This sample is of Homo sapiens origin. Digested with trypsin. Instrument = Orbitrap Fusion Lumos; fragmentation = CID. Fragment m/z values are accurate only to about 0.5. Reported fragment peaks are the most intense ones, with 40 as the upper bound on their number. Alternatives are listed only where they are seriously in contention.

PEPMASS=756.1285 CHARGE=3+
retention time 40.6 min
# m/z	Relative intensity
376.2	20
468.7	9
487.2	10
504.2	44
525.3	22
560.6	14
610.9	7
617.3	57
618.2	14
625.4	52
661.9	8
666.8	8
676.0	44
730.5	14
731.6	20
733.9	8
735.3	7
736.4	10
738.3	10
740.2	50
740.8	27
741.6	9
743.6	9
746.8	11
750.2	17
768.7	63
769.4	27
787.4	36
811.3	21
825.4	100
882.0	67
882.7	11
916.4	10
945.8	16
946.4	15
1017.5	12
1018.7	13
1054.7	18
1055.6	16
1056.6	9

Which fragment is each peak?
b11²⁺ = 825.4; b12²⁺ = 882.0; b10²⁺ = 768.7; y3 = 617.3; b7²⁺ = 625.4; b9²⁺ = 740.2; b8²⁺ = 676.0; y2 = 504.2; y5 = 787.4; b5²⁺ = 525.3; y1 = 376.2; b13²⁺ = 945.8; y4 = 730.5; y3+i = 618.2; y7 = 1017.5; y2-NH3 = 487.2; y6 = 916.4; b4²⁺ = 468.7; b8-H2O²⁺ = 666.8

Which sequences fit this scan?
(+229.16)-YK(+229.16)SVLAETEGILQK(+229.16) - 99%

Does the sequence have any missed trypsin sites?
No cut occurred after K2, so the count is 1.

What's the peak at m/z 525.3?
m/z 525.3: b5²⁺, the first 5 residues (YKSVL), charge 2+.

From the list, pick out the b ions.
b4, b5, b7, b8, b9, b10, b11, b12 and b13.

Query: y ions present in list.
y1, y2, y3, y4, y5, y6 and y7.